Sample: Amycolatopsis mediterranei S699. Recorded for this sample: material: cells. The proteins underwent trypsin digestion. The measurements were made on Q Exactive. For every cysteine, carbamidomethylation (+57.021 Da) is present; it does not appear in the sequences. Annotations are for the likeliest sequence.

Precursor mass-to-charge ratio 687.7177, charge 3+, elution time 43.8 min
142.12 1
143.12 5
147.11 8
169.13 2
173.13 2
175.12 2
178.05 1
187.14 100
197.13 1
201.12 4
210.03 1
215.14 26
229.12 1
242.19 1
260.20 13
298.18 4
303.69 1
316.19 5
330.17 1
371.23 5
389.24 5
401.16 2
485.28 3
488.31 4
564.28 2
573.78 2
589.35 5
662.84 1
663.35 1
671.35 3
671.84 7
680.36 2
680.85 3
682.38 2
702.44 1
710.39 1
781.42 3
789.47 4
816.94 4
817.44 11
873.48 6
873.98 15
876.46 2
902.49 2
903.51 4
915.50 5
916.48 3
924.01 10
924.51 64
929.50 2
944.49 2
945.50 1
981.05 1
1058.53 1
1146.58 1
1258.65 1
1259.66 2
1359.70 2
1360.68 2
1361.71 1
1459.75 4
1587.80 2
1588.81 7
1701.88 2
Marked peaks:
ion	m/z
y1 +K	147.11
y2 +L	260.20
y3 +E	389.24
y4 +V	488.31
y5 +T	589.35
y6 +L	702.44
y7 +S	789.47
y8 +N	903.51
y14(2+)	816.94
y15(2+) +L	873.48
y16(2+) +T	924.01
b2 +TL	215.14
b3 +T	316.19
b12	1359.70
b12(2+)	680.36
y2-H2O	242.19
y3-H2O	371.23
y16-NH3(2+)	915.50
b2-H2O	197.13
b3-H2O	298.18
b6-NH3	682.38
b12-H2O(2+)	671.35
b12-NH3(2+)	671.84
a2	187.14
internal SL-CO	173.13
internal SL	201.12
internal VE	229.12
internal TVE	330.17
internal TLNR	485.28
Match: TLTLNRPQAYNSLTVELK (secure)
PTMs: none | Theoretical neutral mass: 2060.1266 Da | Precursor mass error: +2.3 ppm | Cleavages seen: 11 of 17 | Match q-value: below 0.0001 | Protein: Enoyl-CoA hydratase (RAM_05390, A0A9R0U6J1) | Location: 17-34 | Taxon: Amycolatopsis mediterranei | Order taken from the database: T1-L2, N5-Y10